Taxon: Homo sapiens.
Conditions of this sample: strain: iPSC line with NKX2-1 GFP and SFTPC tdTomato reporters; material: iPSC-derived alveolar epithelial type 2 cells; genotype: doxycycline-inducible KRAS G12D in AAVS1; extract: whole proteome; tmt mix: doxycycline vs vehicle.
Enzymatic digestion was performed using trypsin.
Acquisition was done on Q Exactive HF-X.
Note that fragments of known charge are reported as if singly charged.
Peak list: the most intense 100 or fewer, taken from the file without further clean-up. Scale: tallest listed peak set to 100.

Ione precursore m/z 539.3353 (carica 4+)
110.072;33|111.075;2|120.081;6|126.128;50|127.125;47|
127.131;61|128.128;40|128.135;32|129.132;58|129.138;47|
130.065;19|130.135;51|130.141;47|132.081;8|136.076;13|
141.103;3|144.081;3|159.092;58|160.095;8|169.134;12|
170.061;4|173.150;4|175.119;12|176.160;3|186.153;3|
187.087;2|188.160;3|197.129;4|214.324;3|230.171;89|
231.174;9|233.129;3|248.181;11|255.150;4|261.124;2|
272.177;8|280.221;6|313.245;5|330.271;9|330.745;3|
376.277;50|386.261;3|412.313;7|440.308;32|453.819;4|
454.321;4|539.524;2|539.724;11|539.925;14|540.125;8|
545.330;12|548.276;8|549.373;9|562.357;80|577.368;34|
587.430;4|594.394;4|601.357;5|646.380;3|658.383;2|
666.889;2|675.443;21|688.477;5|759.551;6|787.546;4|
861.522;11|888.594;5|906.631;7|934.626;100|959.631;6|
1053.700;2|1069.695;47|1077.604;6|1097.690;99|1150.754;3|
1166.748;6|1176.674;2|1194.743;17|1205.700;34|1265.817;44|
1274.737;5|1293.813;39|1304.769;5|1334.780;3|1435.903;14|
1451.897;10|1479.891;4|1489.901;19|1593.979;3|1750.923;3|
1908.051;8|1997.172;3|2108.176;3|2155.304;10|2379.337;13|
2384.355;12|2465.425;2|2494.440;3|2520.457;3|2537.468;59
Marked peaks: y_1 +K[TMT6plex] 376.277, y_2 +W 562.357, y_3 +L 675.443, y_4 +W 861.522, b_2 +[TMT6plex]-PL 440.308, b_3 +H 577.368, b_4 +K[TMT6plex] 934.626, b_5 +Y 1097.690, b_6 +P 1194.743, b_7 +V 1293.813, b_8 +W 1479.891, y_2-NH3 545.330, a_2 412.313, a_3 549.373, a_4 906.631, a_5 1069.695, a_6 1166.748, a_7 1265.817, a_8 1451.897, int PV-CO 169.134, int PV 197.129, int YP-CO 233.129, int YP 261.124, H immonium 110.072, Y immonium 136.076, W immonium 159.092, cleaved tag 230.171, reporter 126.128, reporter 127.125, reporter 127.131, reporter 128.128, reporter 128.135, reporter 129.132, reporter 129.138, reporter 130.135, reporter 130.141, H immonium 13C 111.075, W immonium 13C 160.095, cleaved tag 13C 231.174
Match: [TMT6plex]-PLHK[TMT6plex]YPVWLWK[TMT6plex] - almost certain
Mods: a TMT 6/10/11-plex tag on the N-terminus, a TMT 6/10/11-plex tag on K4 and a TMT 6/10/11-plex tag on K11 | Molecular formula: C100[13C]12H167N20[15N]3O19 | Precursor error: -0.1 ppm | Bonds covered: 9 of 10 | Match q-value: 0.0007 | Source protein: Large ribosomal subunit protein bL28m (MRPL28, Q13084) | Residues: 2-12 | Neutral mass: 2153.312 Da | Residues whose order the peaks leave open: P1-L2